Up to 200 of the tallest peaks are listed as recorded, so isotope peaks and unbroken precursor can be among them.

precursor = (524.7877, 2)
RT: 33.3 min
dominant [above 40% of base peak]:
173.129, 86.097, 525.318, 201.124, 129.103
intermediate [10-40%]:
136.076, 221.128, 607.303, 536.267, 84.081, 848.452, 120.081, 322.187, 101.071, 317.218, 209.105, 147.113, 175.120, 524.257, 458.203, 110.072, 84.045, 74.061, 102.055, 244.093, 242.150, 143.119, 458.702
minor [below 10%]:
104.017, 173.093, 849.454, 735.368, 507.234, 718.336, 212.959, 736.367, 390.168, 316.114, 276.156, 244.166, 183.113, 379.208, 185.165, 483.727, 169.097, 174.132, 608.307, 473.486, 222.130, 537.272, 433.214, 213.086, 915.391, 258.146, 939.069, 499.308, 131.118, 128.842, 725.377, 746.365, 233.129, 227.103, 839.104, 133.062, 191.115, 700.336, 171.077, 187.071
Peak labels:
* 147.113 = y1
* 276.156 = y2
* 536.267 = y4
* 607.303 = y5
* 735.368 = y6
* 848.452 = y7
* 201.124 = b2
* 129.103 = y1-H2O
* 258.146 = y2-H2O
* 718.336 = y6-NH3
* 183.113 = b2-H2O
* 74.061 = a1
* 173.129 = a2
* 169.097 = internal AP
* 242.150 = internal IQ
* 390.168 = internal PYE
* 84.045 = imm E-H2O
* 84.081 = imm K-NH3
* 86.097 = imm L/I
* 101.071 = imm Q
* 102.055 = imm E
* 136.076 = imm Y
* 174.132 = a2 isotope
* 537.272 = y4 isotope
* 608.307 = y5 isotope
* 736.367 = y6 isotope
* 849.454 = y7 isotope
First choice: TVIQAPYEK
Est. probability: 99%
Chemical formula: C48H77N11O15; Source protein: Syntrophin beta 1 (SNTB1, F1MDV3); Position in protein: 459-467; Organism: Bos taurus; Neutral mass: 1047.561 Da; Order not shown by the fragments: T1-V2, P6-Y7

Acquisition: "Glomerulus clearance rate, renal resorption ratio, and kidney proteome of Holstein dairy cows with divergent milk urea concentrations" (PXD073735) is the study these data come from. The biological source of the sample is Bos taurus. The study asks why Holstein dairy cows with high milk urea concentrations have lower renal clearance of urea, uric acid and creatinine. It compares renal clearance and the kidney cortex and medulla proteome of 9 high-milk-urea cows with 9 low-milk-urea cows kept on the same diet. Conditions of this sample: strain: German Holstein; material: kidney cortex and medulla; medium: total mixed ration, 15% crude protein. Proteins were subjected to digestion with trypsin. The instrument used was Q Exactive HF.